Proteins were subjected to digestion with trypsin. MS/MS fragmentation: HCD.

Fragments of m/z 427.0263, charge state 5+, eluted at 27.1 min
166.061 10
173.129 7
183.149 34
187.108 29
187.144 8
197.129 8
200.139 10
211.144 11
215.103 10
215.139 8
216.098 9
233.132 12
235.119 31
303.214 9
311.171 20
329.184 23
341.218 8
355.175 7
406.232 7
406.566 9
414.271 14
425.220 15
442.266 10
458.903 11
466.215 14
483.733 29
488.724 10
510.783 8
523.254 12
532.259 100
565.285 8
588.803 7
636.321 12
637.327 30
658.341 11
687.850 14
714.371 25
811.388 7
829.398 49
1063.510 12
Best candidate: ITNITDVTPIPHN[+0.9840]GC[+57.0215]RPPK
Confidence in the match: 99%
Chemical formula: C92H151N27O29S | Precursor mass error: +2.8 ppm | Share of listed intensity explained: 80% | Bond coverage: 12 of 18 | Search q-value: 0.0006 | Measured neutral mass: 2130.095 Da | Residues the ladder does not order: I1-T2, T5-D6, G14-R16, P17-K19
What each peak is:
166.061 10 n/a
173.129 7 n/a
183.149 34 internal PI-CO
187.108 29 internal DV-CO
187.144 8 a2
197.129 8 b2-H2O
200.139 10 n/a
211.144 11 internal PI
215.103 10 internal DV
215.139 8 b2
216.098 9 internal TN
233.132 12 n/a
235.119 31 internal PH
303.214 9 n/a
311.171 20 b3-H2O
329.184 23 b3
341.218 8 y3
355.175 7 y9+++
406.232 7 n/a
406.566 9 n/a
414.271 14 a4
425.220 15 y11+++
442.266 10 b4
458.903 11 y12+++
466.215 14 n/a
483.733 29 y8++
488.724 10 n/a
510.783 8 n/a
523.254 12 n/a
532.259 100 y9++
565.285 8 n/a
588.803 7 y10++
636.321 12 n/a
637.327 30 y11++
658.341 11 b6
687.850 14 y12++
714.371 25 y6
811.388 7 n/a
829.398 49 y7
1063.510 12 y9